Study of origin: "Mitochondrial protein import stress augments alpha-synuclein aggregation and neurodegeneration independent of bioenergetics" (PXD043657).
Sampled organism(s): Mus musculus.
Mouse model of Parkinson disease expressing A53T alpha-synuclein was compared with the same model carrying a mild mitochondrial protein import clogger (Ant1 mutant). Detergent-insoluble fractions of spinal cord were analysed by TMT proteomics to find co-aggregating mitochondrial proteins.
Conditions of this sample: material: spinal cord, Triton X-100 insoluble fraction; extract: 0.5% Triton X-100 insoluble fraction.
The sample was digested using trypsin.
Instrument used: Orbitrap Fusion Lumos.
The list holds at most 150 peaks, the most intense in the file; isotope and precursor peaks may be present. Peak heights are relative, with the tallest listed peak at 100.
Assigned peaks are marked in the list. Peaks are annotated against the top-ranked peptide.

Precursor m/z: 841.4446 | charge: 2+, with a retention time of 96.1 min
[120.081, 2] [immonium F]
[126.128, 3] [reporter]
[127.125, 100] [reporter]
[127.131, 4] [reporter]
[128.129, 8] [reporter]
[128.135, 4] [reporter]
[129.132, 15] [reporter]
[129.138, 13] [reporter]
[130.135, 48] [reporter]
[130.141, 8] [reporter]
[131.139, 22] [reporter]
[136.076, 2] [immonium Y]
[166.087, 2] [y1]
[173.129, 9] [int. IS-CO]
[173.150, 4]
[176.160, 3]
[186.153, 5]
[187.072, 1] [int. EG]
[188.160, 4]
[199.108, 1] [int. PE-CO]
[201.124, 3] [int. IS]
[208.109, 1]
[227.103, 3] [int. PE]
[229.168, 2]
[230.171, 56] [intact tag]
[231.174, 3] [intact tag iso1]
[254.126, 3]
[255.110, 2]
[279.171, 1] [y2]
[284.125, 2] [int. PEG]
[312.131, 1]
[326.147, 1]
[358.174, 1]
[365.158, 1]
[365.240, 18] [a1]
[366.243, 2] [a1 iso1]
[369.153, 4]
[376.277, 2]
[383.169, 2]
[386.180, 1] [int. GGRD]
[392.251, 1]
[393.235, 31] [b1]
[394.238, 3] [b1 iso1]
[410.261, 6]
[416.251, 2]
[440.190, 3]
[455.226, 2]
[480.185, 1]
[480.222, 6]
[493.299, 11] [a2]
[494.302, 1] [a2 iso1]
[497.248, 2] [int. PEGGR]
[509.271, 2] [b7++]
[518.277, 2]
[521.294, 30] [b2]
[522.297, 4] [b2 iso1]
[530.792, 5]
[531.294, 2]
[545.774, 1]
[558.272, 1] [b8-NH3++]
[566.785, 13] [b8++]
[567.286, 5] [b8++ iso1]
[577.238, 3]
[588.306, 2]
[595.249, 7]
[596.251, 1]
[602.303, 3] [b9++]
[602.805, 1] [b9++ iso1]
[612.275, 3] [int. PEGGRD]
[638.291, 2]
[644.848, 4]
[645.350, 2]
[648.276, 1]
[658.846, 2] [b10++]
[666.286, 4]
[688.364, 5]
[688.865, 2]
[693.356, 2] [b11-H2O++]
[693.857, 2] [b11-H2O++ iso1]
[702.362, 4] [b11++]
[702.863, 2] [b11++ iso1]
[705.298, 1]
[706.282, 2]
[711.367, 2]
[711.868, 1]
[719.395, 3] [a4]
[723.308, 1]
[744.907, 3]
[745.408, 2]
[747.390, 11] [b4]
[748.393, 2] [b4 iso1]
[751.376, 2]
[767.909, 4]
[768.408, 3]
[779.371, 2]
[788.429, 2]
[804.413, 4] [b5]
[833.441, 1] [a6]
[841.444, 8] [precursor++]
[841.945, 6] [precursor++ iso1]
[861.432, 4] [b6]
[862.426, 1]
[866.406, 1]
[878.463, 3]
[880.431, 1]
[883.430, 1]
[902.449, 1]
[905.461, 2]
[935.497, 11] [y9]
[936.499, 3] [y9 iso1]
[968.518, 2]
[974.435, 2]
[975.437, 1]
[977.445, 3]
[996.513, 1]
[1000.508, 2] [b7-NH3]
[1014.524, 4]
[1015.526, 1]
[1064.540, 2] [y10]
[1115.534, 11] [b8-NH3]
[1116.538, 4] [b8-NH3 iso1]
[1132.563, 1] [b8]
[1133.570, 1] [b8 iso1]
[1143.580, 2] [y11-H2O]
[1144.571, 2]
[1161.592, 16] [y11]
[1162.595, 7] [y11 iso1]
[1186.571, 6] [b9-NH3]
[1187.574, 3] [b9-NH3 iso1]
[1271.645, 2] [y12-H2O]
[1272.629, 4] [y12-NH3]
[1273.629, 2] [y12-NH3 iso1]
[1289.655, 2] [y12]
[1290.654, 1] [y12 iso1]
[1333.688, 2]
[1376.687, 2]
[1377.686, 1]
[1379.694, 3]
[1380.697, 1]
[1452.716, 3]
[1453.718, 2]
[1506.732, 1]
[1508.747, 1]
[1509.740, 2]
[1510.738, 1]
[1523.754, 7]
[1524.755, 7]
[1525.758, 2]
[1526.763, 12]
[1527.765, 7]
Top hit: (tmt)-YQPEGGRDAISIF - almost certain
PTMs: a TMT 6/10/11-plex tag on the N-terminus
Matched intensity: 73%
Backbone bonds with an ion: 12 of 12
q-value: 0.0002
Taxon: Mus musculus
Order not shown by the fragments: none